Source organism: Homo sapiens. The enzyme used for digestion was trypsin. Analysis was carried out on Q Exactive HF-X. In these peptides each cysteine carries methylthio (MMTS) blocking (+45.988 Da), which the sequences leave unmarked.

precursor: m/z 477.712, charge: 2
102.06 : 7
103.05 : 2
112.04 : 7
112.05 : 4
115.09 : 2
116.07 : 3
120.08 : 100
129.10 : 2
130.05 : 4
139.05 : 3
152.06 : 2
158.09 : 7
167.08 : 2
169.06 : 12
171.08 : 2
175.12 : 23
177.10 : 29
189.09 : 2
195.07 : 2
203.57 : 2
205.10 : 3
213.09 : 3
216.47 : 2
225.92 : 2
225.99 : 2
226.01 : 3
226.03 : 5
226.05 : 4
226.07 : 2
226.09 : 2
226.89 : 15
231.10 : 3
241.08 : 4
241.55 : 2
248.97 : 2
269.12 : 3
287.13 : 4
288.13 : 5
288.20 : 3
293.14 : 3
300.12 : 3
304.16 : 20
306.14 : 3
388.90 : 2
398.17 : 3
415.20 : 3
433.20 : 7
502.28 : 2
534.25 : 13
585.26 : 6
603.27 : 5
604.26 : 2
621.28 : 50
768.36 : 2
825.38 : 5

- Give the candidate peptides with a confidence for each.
  (+42.01)-SGFSTEER
Est. probability: 0.99

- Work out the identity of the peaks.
  a1 = 102.06, F immonium = 120.08, b1 = 130.05, y1-NH3 = 158.09, b2-H2O = 169.06, internal-ST-H2O = 171.08, y1 = 175.12, internal-GF-CO = 177.10, internal-ST = 189.09, internal-GF = 205.10, internal-TE-H2O = 213.09, internal-TE = 231.10, y2-NH3 = 287.13, y2 = 304.16, a3 = 306.14, y3-H2O = 415.20, y3 = 433.20, y4 = 534.25, y5-H2O = 603.27, y5-NH3 = 604.26, y5 = 621.28, y7 = 825.38

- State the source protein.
  Inorganic pyrophosphatase (PPA1, Q15181), residues 2 to 9.

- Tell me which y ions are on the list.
  y1, y2, y3, y4, y5 and y7.

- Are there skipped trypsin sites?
  Missed cleavages: none.

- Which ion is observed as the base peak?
  m/z 120.08 is identified as F immonium, representing the immonium ion of phenylalanine.